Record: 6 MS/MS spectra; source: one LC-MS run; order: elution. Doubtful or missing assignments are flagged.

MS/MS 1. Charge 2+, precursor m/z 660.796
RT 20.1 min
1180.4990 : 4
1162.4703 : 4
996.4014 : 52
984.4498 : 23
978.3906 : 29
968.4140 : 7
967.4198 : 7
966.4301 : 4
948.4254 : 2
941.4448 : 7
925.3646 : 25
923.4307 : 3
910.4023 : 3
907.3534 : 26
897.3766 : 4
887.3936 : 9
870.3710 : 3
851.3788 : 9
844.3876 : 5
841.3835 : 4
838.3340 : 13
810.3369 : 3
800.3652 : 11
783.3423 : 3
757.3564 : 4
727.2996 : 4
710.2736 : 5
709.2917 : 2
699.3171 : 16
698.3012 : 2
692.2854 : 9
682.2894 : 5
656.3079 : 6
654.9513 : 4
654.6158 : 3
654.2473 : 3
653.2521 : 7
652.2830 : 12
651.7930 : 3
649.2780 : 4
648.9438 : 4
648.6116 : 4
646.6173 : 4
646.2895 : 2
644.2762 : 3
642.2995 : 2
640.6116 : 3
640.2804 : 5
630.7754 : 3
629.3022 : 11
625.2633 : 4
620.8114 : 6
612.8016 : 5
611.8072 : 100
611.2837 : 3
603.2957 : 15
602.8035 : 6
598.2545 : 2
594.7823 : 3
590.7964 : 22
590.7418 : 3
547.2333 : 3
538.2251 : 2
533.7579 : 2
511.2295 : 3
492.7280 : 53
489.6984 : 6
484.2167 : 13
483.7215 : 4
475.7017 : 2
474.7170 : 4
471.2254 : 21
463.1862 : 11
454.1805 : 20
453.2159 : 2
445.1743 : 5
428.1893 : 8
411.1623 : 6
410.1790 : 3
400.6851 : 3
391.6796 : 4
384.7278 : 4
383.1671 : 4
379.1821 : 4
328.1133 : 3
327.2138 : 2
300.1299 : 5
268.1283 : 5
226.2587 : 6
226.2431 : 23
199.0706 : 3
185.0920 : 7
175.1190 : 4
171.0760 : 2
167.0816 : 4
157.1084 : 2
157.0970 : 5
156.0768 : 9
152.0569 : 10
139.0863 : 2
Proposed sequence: RRS(ph)PDYGYAR, probability 99%
Bonds covered: 4 of 9 | Precursor neutral mass: 1319.577 Da
Ion assignments: y1 +R at 175.1190, y5 at 629.3022, y7 +PD at 841.3835, b5 at 692.2854, b8^2 +YGY at 538.2251, y1-H2O at 157.1084, y6-NH3 at 727.2996, y8-H3PO4 at 910.4023, y9-H3PO4^2 at 533.7579, b3-NH3 at 463.1862, b6-NH3 at 838.3340, p-H3PO4^2 at 611.8072, p-H2O^2 at 651.7930, p-NH3^2 at 652.2830

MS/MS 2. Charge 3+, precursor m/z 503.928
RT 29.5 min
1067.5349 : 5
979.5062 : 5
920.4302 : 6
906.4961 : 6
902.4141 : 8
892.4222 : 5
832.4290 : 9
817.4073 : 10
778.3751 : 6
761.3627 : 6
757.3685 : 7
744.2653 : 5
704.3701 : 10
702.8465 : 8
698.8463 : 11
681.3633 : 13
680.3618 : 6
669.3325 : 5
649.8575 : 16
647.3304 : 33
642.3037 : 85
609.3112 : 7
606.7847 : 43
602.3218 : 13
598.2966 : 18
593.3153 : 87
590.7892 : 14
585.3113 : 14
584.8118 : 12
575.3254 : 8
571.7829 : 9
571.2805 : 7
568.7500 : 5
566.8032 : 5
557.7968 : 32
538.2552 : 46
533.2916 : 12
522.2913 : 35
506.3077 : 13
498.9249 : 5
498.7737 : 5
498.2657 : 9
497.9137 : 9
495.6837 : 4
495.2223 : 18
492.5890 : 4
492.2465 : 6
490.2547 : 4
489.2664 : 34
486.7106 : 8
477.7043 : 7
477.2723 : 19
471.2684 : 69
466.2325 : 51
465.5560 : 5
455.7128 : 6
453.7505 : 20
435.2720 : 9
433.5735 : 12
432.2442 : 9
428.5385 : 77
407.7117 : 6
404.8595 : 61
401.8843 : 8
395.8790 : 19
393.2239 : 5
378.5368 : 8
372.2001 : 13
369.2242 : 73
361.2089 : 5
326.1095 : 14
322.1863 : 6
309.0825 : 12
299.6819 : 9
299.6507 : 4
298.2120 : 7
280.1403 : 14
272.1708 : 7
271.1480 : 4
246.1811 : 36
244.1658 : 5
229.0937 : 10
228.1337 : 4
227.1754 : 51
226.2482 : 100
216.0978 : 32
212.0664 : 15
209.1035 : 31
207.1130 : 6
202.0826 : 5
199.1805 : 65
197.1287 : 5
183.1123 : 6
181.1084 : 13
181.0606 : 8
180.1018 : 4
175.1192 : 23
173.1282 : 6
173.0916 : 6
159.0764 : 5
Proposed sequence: LLAHAPSQRS(ph)PPR, probability 95%
Bonds covered: 8 of 12 | Precursor neutral mass: 1508.762 Da
Ion assignments: y1 +R at 175.1192, y2 +P at 272.1708, y3 +P at 369.2242, y9^2 at 538.2552, y10^2 +H at 606.7847, y10^3 at 404.8595, y11^2 +A at 642.3037, y11^3 at 428.5385, y12^2 +L at 698.8463, y12^3 at 466.2325, b2 +LL at 227.1754, b3 +A at 298.2120, b4 +H at 435.2720, b5 +A at 506.3077, b10^2 at 571.2805, y8-H3PO4 at 906.4961, y8-H3PO4^2 at 453.7505, y9-H3PO4^2 at 489.2664, y10-H3PO4^2 at 557.7968, y11-H3PO4^2 at 593.3153, y12-H3PO4^2 at 649.8575, b10-H3PO4^2 at 522.2913, a2 at 199.1805, p-H3PO4^3 at 471.2684, internal AH-CO at 181.1084, internal AH at 209.1035, internal SQ at 216.0978, internal AHA at 280.1403, internal LAH at 322.1863, internal SQR at 372.2001, internal LAHA at 393.2239, b10^2 iso1 at 571.7829

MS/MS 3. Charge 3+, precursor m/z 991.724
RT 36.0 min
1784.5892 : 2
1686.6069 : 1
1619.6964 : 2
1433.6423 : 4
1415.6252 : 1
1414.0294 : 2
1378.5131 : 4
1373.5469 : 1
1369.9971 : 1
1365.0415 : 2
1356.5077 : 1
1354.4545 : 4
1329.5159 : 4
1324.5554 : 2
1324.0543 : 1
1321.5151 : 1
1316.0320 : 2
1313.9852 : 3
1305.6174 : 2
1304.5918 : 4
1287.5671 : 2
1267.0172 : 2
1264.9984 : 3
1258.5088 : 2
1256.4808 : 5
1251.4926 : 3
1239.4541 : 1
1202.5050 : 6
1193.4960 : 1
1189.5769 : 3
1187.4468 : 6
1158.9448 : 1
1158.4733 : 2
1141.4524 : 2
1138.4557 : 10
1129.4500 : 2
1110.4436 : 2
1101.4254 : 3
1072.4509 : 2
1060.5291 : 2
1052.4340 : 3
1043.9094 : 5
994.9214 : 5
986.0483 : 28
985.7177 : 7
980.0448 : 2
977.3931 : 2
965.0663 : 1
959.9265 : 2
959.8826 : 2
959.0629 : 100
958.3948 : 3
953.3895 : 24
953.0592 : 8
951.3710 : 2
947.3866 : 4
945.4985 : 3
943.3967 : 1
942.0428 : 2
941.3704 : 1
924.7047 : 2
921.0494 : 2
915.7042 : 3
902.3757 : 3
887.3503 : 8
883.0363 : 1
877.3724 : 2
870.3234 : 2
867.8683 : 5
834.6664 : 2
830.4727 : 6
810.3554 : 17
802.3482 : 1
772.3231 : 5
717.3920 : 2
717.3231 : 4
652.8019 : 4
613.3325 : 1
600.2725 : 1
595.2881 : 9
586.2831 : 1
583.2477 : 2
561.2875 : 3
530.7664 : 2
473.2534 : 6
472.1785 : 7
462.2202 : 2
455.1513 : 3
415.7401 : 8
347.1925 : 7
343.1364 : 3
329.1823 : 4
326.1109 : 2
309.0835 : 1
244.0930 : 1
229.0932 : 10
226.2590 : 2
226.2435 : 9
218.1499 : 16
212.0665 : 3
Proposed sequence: NNNEKGDDANS(ph)DGEEDEDDLRVDEAK, probability 99%
Bonds covered: 23 of 25 | Precursor neutral mass: 2972.150 Da
Ion assignments: y2 +AK at 218.1499, y3 +E at 347.1925, y4 +D at 462.2202, y5 +V at 561.2875, y6 +R at 717.3920, y7 +L at 830.4727, y7^2 at 415.7401, y8 +D at 945.4985, y8^2 at 473.2534, y9 +D at 1060.5291, y9^2 at 530.7664, y10 +E at 1189.5769, y10^2 at 595.2881, y11 +D at 1304.5918, y11^2 at 652.8019, y12 +E at 1433.6423, y12^2 at 717.3231, y14 +GE at 1619.6964, y14^2 at 810.3554, y15^2 +D at 867.8683, y16^2 +S(ph) at 951.3710, y18^2 +AN at 1043.9094, y19^2 +D at 1101.4254, y20^2 +D at 1158.9448, y21^2 +G at 1187.4468, y22^2 +K at 1251.4926, b2 +NN at 229.0932, b3 +N at 343.1364, b4 +E at 472.1785, b5 +K at 600.2725, b7 +GD at 772.3231, b8 +D at 887.3503, b9 +A at 958.3948, b12 +NS(ph)D at 1354.4545, b16 at 1784.5892, b22^2 at 1256.4808, b23^2 +D at 1313.9852, b24^2 +E at 1378.5131, b25^2 +A at 1414.0294, y3-H2O at 329.1823, y10-H2O^2 at 586.2831, y11-NH3 at 1287.5671, y12-H2O at 1415.6252, y16-H3PO4^2 at 902.3757, y18-H3PO4^2 at 994.9214, y19-H3PO4^2 at 1052.4340, y21-H3PO4^2 at 1138.4557, y22-H3PO4^2 at 1202.5050, y23-H3PO4^2 at 1267.0172, y24-H3PO4^2 at 1324.0543, b2-NH3 at 212.0665, b3-NH3 at 326.1109, b4-NH3 at 455.1513, b5-NH3 at 583.2477, b8-NH3 at 870.3234, b11-H3PO4 at 1141.4524, b16-H3PO4 at 1686.6069, b23-H3PO4^2 at 1264.9984, b24-H3PO4^2 at 1329.5159, b24-NH3^2 at 1369.9971, b25-H3PO4^2 at 1365.0415, p-H3PO4^3 at 959.0629, p-H2O^3 at 985.7177, p-NH3^3 at 986.0483, internal NE at 244.0930, y24-H3PO4^2 iso1 at 1324.5554

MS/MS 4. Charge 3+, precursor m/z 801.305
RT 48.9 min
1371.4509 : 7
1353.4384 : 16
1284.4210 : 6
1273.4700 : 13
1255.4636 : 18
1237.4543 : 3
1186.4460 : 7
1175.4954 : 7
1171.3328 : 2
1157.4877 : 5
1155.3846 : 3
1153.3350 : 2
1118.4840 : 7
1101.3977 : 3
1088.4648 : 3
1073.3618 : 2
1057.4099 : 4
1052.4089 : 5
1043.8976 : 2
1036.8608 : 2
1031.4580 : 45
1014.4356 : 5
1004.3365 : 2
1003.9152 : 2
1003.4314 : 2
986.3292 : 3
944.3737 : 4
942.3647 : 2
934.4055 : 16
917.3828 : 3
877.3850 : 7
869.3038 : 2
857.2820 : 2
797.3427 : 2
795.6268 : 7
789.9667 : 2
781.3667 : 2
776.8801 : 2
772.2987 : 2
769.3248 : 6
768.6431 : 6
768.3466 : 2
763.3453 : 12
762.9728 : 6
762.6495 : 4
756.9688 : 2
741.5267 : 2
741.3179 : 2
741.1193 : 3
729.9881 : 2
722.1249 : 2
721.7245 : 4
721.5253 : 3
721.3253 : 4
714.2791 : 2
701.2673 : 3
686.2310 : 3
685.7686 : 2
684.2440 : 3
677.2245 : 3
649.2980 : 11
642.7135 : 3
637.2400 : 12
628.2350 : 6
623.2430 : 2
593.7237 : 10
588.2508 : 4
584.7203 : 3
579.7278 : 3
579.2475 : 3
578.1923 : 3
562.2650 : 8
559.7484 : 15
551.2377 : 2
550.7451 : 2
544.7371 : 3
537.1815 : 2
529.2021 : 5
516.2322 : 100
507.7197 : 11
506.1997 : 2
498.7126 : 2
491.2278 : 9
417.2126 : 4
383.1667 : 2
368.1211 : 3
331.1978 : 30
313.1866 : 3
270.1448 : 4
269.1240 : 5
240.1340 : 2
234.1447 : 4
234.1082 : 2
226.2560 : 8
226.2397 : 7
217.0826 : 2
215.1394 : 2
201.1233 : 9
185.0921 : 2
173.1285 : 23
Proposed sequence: SLS(ph)FSRS(ph)DDESPGNNSAC(cam)PSK, probability 60%; alternatively SLS(ph)FS(ph)RSDDESPGNNSAC(cam)PSK, probability 35%
Precursor neutral mass: 2400.893 Da
Ion assignments, assuming the first: y2 +SK at 234.1447, y3 +P at 331.1978, y4 +C(cam) at 491.2278, y5 +A at 562.2650, y6 +S at 649.2980, y7 +N at 763.3453, y8 +N at 877.3850, y9 +G at 934.4055, y10 +P at 1031.4580, y10^2 at 516.2322, y11 +S at 1118.4840, y11^2 at 559.7484, y19^2 at 1101.3977, y20^3 +L at 772.2987, b2 +SL at 201.1233, b3 +S(ph) at 368.1211, b9 at 1155.3846, b9^2 at 578.1923, b10 +E at 1284.4210, b10^2 at 642.7135, b11 +S at 1371.4509, b11^2 at 686.2310, y3-H2O at 313.1866, y9-NH3 at 917.3828, y10-NH3 at 1014.4356, y10-NH3^2 at 507.7197, y11-H2O^2 at 550.7451, y11-NH3^2 at 551.2377, y19-H3PO4^2 at 1052.4089, b3-H3PO4 at 270.1448, b4-H3PO4 at 417.2126, b8-H3PO4 at 942.3647, b9-H3PO4^2 at 529.2021, b10-H3PO4 at 1186.4460, b10-H3PO4^2 at 593.7237, b11-H3PO4 at 1273.4700, b11-H2O at 1353.4384, b11-H3PO4^2 at 637.2400, b11-H2O^2 at 677.2245, b12-H3PO4^2 at 685.7686, b13-H3PO4^2 at 714.2791, a2 at 173.1285, p-H3PO4^3 at 768.6431, p-NH3^3 at 795.6268, internal SP at 185.0921, internal ES at 217.0826, internal PGN at 269.1240, internal PGNN at 383.1667

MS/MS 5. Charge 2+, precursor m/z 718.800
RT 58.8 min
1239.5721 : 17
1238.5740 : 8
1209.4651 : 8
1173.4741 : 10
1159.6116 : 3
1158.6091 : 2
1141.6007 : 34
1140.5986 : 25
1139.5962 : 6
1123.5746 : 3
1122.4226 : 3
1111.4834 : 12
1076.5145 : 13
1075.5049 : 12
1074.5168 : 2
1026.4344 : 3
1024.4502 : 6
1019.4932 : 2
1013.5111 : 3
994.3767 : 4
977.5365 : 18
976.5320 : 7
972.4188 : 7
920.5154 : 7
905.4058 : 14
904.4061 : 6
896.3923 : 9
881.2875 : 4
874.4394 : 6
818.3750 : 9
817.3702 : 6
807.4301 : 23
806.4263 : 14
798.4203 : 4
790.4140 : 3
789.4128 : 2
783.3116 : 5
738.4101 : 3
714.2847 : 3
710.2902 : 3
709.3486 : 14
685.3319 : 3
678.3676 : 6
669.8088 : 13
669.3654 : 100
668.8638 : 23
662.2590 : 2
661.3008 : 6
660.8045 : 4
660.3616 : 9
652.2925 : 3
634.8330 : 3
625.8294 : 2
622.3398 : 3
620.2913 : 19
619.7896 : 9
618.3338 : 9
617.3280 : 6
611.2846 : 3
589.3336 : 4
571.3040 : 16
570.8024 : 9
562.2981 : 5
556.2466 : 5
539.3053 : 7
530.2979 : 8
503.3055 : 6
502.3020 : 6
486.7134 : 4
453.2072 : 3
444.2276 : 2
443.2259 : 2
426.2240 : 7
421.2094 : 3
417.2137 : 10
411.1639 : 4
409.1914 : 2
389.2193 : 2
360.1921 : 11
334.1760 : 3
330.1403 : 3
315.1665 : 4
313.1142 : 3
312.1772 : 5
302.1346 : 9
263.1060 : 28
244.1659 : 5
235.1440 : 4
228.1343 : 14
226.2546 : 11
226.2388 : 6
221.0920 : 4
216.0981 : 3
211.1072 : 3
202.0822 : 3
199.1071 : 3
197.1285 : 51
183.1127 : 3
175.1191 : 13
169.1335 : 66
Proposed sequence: INSGALS(ph)ATMS(ph)PK, probability 85%; alternatively another sequence or form, probability 15%
Bonds covered: 8 of 12 | Precursor neutral mass: 1435.585 Da
Ion assignments: y2 +PK at 244.1659, y3 +S(ph) at 411.1639, y6 +ATM at 714.2847, y7 +S(ph) at 881.2875, y8 +L at 994.3767, y10 +GA at 1122.4226, y11 +S at 1209.4651, y12^2 +N at 662.2590, b2 +IN at 228.1343, b3 +S at 315.1665, b5 +GA at 443.2259, b10 at 1026.4344, y4-H3PO4 at 444.2276, y7-H3PO4 at 783.3116, y8-H3PO4 at 896.3923, y10-H3PO4 at 1024.4502, y11-H3PO4 at 1111.4834, y11-H3PO4^2 at 556.2466, b2-NH3 at 211.1072, p-H3PO4^2 at 669.8088, p-NH3^2 at 710.2902

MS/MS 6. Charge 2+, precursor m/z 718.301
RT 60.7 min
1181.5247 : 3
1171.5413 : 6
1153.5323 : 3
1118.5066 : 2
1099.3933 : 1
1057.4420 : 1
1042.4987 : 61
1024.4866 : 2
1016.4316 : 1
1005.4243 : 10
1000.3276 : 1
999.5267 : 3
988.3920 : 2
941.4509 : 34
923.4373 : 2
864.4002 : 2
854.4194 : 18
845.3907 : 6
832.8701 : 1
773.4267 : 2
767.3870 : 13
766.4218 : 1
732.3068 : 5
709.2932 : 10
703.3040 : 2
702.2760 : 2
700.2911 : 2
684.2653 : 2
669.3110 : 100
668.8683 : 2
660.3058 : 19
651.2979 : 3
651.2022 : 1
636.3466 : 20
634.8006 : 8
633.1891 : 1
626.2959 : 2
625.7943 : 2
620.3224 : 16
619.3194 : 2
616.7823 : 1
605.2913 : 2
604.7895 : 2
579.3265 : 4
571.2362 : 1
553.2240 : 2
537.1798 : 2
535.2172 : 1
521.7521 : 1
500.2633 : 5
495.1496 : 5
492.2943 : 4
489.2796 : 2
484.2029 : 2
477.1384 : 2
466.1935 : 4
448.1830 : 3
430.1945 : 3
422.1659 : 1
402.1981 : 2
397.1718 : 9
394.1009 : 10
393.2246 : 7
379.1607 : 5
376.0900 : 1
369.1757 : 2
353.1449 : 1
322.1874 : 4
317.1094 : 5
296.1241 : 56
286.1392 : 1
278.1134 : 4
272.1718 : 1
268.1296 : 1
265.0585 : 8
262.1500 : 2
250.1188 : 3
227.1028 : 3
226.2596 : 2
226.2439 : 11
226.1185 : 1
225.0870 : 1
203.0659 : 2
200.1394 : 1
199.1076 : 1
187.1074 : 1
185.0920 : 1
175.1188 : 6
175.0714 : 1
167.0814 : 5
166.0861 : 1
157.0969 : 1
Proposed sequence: S(ph)PETSSMGSVAFR, probability 99%
Bonds covered: 12 of 12 | Precursor neutral mass: 1434.587 Da
Ion assignments: y1 +R at 175.1188, y2 +F at 322.1874, y3 +A at 393.2246, y4 +V at 492.2943, y5 +S at 579.3265, y6 +G at 636.3466, y7 +M at 767.3870, y8 +S at 854.4194, y9 +S at 941.4509, y10 +T at 1042.4987, y10^2 at 521.7521, y11 +E at 1171.5413, y12^2 +P at 634.8006, b2 +S(ph)P at 265.0585, b3 +E at 394.1009, b4 +T at 495.1496, y6-NH3 at 619.3194, y9-H2O at 923.4373, y10-H2O at 1024.4866, y11-H2O at 1153.5323, y12-H2O^2 at 625.7943, b2-H3PO4 at 167.0814, b3-H3PO4 at 296.1241, b3-H2O at 376.0900, b4-H3PO4 at 397.1718, b4-H2O at 477.1384, b5-H3PO4 at 484.2029, b6-H3PO4 at 571.2362, b6-H2O at 651.2022, b7-H3PO4 at 702.2760, b11-H3PO4 at 1016.4316, p-H3PO4^2 at 669.3110, p-H2O^2 at 709.2932, internal SS at 175.0714, internal SV at 187.1074, internal PE-CO at 199.1076, internal PE at 227.1028, y12-H2O^2 iso1 at 626.2959

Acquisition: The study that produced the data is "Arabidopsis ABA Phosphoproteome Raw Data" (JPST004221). Sample source (organism): Arabidopsis thaliana. Sample details: strain: Col-0; genotype: wild type; material: root; treatment: abscisic acid (ABA); dose: 50 µM; time: 0 min; extract: phosphopeptide enrichment (HAMMOC). enzyme=trypsin. The measurements used Q Exactive as the mass spectrometer and HCD for fragmentation.